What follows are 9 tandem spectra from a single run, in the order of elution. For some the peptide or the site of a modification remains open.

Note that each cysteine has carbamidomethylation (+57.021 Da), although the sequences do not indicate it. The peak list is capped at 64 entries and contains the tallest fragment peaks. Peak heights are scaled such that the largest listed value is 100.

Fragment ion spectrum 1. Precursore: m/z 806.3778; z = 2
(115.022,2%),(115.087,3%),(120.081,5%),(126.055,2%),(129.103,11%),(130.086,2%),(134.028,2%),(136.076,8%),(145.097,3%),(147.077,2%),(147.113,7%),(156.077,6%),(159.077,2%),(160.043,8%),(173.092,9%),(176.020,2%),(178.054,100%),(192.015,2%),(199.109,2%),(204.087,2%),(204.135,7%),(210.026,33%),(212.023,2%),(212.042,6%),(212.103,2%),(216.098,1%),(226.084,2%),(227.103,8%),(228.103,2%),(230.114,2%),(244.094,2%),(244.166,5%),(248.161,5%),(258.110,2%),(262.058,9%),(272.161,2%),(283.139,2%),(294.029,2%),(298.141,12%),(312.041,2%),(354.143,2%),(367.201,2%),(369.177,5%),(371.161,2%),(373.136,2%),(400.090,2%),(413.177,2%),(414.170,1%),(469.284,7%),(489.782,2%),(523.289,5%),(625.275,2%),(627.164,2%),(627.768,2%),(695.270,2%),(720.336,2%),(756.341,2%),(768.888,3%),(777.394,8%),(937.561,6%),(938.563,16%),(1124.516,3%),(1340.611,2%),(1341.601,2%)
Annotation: 129.103 y1-H2O, 173.092 b2, 147.113 y1, 244.166 a3, 248.161 y2, 120.081 immonium F, 523.289 y5, 145.097 a2, 1124.516 y10, 272.161 b3, 130.086 y1-NH3, 720.336 y13++
Putative peptide: TAVSEKDDQDGAFTK, probability 0.80

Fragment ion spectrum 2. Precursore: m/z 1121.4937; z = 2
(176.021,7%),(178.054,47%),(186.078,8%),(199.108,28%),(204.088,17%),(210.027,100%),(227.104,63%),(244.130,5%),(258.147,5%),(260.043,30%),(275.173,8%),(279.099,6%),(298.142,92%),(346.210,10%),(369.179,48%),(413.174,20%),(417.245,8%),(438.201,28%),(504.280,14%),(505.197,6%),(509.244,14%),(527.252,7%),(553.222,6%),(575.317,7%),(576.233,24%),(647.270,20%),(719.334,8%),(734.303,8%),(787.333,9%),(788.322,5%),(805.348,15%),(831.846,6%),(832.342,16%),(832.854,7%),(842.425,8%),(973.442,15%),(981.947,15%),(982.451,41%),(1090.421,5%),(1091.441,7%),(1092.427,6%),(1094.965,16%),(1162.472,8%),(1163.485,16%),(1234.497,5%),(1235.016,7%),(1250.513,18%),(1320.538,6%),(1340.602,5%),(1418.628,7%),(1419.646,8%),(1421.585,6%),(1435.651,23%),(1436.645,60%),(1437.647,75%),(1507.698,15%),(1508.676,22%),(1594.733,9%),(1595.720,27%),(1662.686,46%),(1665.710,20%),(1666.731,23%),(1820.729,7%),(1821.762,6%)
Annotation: 576.233 b5, 647.270 b6, 1594.733 y12, 505.197 b4
Putative peptide: VNMCAAFCYEVLKCCTSK selected as M+1, probability 0.25

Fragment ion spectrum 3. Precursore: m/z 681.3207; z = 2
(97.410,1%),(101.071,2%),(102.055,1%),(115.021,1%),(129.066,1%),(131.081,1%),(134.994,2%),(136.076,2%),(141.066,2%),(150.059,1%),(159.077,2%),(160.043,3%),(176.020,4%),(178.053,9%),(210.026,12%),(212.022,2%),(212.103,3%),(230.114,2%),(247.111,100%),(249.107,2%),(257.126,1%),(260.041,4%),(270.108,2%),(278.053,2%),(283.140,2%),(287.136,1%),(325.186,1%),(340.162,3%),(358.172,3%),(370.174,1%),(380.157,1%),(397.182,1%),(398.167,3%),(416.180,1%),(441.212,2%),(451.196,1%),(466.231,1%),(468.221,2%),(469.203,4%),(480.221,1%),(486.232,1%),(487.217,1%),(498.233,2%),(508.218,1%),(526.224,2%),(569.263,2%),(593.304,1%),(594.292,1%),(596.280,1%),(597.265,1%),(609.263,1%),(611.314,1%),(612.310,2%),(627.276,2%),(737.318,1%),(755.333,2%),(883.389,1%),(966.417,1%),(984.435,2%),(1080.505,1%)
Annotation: 247.111 y2, 469.203 b6-H2O, 212.103 int QT-H2O, 398.167 b5-H2O, 358.172 int TGAQ, 755.333 b10-H2O, 159.077 b2, 627.276 b8-H2O, 141.066 b2-H2O, 984.435 b12-H2O, 526.224 b7-H2O, 230.114 int QT, 270.108 b3-H2O, 101.071 immonium Q, 102.055 immonium E, 150.059 y1, 257.126 int GAQ, 129.066 int GA, 487.217 b6, 416.180 b5, 287.136 int AGTG, 883.389 b11-H2O, 131.081 a2
Putative peptide: GTEGAAGTGAQTLPM, probability 0.85
Backbone bonds with an ion: 5 of 14
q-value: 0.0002
From protein: Serpin A12 (SERPINA12, Q8IW75)
Order not fixed by the main ion series: G1-T2, E3-A5, G7-L13

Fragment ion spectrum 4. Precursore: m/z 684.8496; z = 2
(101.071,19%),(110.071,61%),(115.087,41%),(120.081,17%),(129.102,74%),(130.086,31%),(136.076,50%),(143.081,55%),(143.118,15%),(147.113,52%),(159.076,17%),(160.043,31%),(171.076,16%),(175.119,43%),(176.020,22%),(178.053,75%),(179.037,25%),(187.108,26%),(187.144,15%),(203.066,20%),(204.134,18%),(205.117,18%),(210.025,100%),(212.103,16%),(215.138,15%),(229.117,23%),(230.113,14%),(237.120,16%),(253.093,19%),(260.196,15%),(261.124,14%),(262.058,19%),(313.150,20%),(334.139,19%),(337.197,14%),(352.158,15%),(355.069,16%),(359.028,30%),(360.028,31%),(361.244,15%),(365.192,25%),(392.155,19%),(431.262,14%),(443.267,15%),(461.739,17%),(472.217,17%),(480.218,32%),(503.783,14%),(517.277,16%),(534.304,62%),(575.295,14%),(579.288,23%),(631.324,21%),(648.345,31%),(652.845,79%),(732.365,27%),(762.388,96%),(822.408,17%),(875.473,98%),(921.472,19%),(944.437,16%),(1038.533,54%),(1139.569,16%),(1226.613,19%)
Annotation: 875.473 y7, 762.388 y6, 534.304 y4, 143.081 b2, 1038.533 y8, 136.076 immonium Y, 175.119 y1, 115.087 a2, 648.345 y5, 631.324 y5-NH3, 313.150 b4-H2O, 1226.613 y10, 212.103 b3-H2O, 517.277 y4-NH3, 230.113 b3
Putative peptide: AASTYLNNPYVR, probability 0.99
Backbone bonds with an ion: 8 of 11
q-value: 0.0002
From protein: Lysosomal protective protein (CTSA, P10619)
Order not fixed by the main ion series: P9-V11

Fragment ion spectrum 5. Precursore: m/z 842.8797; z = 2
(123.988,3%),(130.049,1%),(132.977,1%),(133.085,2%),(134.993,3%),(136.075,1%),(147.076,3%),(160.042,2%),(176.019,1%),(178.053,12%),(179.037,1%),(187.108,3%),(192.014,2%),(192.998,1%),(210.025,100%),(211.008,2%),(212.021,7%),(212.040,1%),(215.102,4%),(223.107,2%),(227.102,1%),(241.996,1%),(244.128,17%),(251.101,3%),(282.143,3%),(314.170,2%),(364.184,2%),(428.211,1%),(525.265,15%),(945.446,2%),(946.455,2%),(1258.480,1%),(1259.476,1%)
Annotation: 244.128 y2, 525.265 y5, 282.143 int PPS, 147.076 y1, 251.101 b2, 364.184 b3, 223.107 a2, 428.211 y4, 136.075 immonium Y, 130.049 y1-NH3, 227.102 y2-NH3
Putative peptide: SYLMTNYESAPPSPQ, probability 0.90
Backbone bonds with an ion: 6 of 14
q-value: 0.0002
From protein: Gamma-glutamylcyclotransferase (GGCT, O75223)
Order not fixed by the main ion series: S1-Y2, M4-A10, P12-S13

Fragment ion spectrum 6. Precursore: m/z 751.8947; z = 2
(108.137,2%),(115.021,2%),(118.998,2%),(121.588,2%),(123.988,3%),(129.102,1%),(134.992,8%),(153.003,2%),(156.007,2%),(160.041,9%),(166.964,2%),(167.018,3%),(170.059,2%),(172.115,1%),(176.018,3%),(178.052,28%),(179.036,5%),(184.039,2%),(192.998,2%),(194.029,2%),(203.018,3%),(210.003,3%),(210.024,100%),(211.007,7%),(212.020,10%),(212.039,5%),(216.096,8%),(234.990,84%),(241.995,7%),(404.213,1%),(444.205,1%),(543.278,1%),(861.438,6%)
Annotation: 216.096 b2, 861.438 y8, 404.213 y4, 543.278 b5, 129.102 y1-H2O, 444.205 b4
Putative peptide: TNIDVVPFNVAEGK, probability 0.70

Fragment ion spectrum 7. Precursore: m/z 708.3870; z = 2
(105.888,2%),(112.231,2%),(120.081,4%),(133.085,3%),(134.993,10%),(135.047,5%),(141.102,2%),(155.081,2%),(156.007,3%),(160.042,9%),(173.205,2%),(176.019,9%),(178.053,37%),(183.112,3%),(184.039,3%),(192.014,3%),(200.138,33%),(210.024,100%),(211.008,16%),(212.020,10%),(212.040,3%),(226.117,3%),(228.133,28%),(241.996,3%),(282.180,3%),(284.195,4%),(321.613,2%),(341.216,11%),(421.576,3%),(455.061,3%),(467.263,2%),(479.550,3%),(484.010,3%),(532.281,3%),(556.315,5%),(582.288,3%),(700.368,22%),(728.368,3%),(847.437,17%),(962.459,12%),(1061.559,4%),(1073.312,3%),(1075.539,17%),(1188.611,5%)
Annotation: 200.138 a2, 228.133 b2, 700.368 y8, 847.437 y9, 1075.539 y11, 962.459 y10, 341.216 b3, 120.081 immonium F, 532.281 y6
Putative peptide: NIILDFPAAGSAAR, probability 0.90
Backbone bonds with an ion: 6 of 13
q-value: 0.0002
From protein: Sulfhydryl oxidase 1 (QSOX1, O00391)
Order not fixed by the main ion series: N1-I2, P7-A8, A9-R14

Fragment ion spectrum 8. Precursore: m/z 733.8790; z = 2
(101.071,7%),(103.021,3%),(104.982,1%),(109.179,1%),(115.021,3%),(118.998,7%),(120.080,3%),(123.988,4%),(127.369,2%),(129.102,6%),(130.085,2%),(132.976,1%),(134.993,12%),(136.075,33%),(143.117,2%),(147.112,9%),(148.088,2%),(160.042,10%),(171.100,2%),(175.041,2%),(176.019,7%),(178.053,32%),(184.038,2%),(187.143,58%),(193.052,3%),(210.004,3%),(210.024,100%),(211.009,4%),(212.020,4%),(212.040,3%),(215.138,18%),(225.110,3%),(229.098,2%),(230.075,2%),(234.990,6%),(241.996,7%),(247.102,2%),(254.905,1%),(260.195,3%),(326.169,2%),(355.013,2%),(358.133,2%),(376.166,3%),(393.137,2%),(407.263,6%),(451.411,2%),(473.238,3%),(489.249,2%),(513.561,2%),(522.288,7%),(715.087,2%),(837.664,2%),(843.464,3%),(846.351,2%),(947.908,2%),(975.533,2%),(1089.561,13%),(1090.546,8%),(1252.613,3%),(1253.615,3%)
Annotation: 187.143 a2, 136.075 immonium Y, 215.138 b2, 1089.561 y9, 147.112 y1, 522.288 y4, 101.071 immonium Q, 407.263 y3, 129.102 y1-H2O, 1253.615 y10 isotope, 1252.613 y10, 260.195 y2, 120.080 immonium F, 843.464 y7-NH3, 473.238 int PIDF, 358.133 int NN(+0.98)Q, 130.085 y1-NH3, 393.137 int YNN(+0.98), 326.169 int PID
Putative peptide: TLYNN(+0.98)QPIDFLK, probability 0.45; or TLYN(+0.98)NQPIDFLK, probability 0.30; or TLYNNQ(+0.98)PIDFLK, probability 0.20
The doubt is over which residue is modified.
From protein: Bleomycin hydrolase (BLMH, Q13867)

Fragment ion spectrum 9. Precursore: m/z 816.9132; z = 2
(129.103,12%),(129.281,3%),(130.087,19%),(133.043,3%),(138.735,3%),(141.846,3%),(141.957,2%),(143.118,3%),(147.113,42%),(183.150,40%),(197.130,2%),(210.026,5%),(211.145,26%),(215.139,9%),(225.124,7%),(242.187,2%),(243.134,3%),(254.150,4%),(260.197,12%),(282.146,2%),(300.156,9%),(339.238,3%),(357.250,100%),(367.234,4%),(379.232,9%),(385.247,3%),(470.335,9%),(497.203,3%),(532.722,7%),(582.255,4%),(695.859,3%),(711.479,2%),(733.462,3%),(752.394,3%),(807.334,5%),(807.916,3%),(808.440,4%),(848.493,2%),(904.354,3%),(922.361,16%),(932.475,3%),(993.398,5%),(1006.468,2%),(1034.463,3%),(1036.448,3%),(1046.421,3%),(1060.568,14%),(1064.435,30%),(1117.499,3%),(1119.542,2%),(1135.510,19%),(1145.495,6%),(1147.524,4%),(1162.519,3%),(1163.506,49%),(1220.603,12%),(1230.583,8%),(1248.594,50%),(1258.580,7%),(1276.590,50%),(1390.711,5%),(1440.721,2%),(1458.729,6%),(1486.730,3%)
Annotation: 357.250 y3, 1276.590 b12, 1248.594 a12, 1163.506 b11, 147.113 y1, 183.150 int IP-CO, 1064.435 b10, 211.145 int IP, 130.087 y1-NH3, 1135.510 a11, 922.361 b8, 1060.568 y10, 260.197 y2, 1220.603 y11, 129.103 y1-H2O, 215.139 a2, 300.156 b3, 470.335 y4, 225.124 b2-H2O, 1258.580 b12-H2O, 1458.729 a14, 1145.495 b11-H2O, 993.398 b9, 1390.711 y13, 807.916 parent-H2O++, 1486.730 b14, 133.043 immonium C(cam), 1046.421 b10-H2O, 339.238 y3-H2O, 695.859 y13++, 752.394 y14++, 1036.448 a10, 904.354 b8-H2O, 243.134 b2, 848.493 y8, 711.479 y7, 282.146 b3-H2O, 242.187 y2-H2O
Putative peptide: ELGICPDDAAVIPIK with a sodium ion in place of a proton (+21.982 Da) (unlocalised), probability 0.90
From protein: Prolactin-inducible protein (PIP, P12273)

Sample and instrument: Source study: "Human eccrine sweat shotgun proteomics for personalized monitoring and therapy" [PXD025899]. Sample source (organism): Homo sapiens. Experimental condition: run type: pooled QC. Proteins were proteolysed with trypsin. Run on Q Exactive Plus, fragmented with HCD.